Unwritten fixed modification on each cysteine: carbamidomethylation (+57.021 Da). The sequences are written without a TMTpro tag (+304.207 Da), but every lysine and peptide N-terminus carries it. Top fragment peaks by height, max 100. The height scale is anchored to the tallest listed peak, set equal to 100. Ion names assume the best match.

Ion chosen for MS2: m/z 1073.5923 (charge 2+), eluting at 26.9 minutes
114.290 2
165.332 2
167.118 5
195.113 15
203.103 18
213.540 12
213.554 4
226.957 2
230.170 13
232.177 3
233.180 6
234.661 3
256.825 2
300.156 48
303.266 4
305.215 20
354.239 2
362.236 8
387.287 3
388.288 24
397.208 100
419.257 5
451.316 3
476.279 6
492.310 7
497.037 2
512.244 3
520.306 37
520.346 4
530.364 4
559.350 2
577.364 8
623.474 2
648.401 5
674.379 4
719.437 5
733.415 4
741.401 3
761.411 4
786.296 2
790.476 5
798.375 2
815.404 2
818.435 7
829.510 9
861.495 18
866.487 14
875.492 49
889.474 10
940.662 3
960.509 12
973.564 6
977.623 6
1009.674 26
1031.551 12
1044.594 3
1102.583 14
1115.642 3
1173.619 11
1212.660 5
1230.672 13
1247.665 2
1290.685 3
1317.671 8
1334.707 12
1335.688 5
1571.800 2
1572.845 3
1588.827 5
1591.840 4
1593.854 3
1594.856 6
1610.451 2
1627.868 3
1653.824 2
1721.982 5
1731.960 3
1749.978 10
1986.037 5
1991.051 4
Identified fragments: 203.103 [y2] | 300.156 [y3] | 397.208 [y4] | 829.510 [y5] | 973.564 [y7] | 1044.594 [y8] | 1115.642 [y9] | 362.236 [b1] | 419.257 [b2] | 520.306 [b3] | 674.379 [b5] | 761.411 [b6] | 818.435 [b7] | 889.474 [b8] | 960.509 [b9] | 1031.551 [b10] | 1102.583 [b11] | 1173.619 [b12] | 1317.671 [b14] | 1749.978 [b15] | 875.492 [b15(2+)] | 1731.960 [b15-18] | 866.487 [b15-18(2+)] | 492.310 [a3] | 733.415 [a6] | 1721.982 [a15] | 167.118 [PP-28 internal] | 195.113 [PP internal] | 530.364 [KP internal] | 559.350 [GSK-18 internal] | 577.364 [GSK internal] | 648.401 [AGSK internal] | 305.215 [intact tag]
Possible identities:
1) GGTPGSGAAAAAGSKPPPS: 0.99
PTMs: only the fixed ones
Precursor mass error: +1.2 ppm
Backbone bonds with an ion: 15 of 18
Protein: AT-rich interactive domain-containing protein 1A (ARID1A, O14497)
Termini: one end was not made by the enzyme

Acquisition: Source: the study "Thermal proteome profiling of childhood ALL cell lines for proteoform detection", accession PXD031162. The sample material stems from Homo sapiens. The sample: material: cells; health: childhood B cell precursor acute lymphoblastic leukemia; extract: soluble protein after heat treatment; fraction: 56. Digestion protease: trypsin. Instrument and fragmentation method: Q Exactive HF, HCD.